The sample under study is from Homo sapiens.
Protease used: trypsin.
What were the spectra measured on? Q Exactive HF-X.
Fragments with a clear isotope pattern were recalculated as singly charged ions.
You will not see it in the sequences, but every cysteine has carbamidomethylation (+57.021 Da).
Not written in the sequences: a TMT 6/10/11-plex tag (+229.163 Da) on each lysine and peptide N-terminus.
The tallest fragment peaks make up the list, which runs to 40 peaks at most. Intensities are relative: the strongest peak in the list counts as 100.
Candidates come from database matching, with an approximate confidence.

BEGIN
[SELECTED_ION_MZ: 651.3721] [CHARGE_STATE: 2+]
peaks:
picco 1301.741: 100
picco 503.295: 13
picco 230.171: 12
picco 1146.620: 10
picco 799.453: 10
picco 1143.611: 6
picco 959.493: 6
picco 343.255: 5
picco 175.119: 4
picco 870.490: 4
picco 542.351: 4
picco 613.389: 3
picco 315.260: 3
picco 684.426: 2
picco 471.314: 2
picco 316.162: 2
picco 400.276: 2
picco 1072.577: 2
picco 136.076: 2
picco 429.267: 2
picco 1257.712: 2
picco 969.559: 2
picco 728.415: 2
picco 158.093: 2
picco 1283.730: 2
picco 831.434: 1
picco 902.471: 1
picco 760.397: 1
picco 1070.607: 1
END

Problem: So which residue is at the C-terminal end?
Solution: Arginine [R].

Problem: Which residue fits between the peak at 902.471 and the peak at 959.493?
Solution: The difference is 57.022, which corresponds to glycine (G), residue mass 57.021.

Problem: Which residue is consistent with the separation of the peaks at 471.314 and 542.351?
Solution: A gap of 71.037 fits alanine (A), residue mass 71.037.

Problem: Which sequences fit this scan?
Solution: {"LGAAAADAVTGR": "confident"}

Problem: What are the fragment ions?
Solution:
m/z 158.093: y1-NH3
m/z 175.119: y1
m/z 230.171: cleaved tag
m/z 315.260: a1
m/z 316.162: y3-NH3
m/z 343.255: b1
m/z 400.276: b2
m/z 471.314: b3
m/z 503.295: y5
m/z 542.351: b4
m/z 613.389: b5
m/z 684.426: b6
m/z 760.397: y8
m/z 799.453: b7
m/z 831.434: y9
m/z 870.490: b8
m/z 902.471: y10
m/z 959.493: y11
m/z 969.559: b9
m/z 1070.607: b10
m/z 1301.741: precursor

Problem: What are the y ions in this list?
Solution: y1, y5, y8, y9, y10 and y11.

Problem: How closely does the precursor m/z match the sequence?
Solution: The calculated m/z equals 651.3724; accordingly, the error equals -0.4 ppm.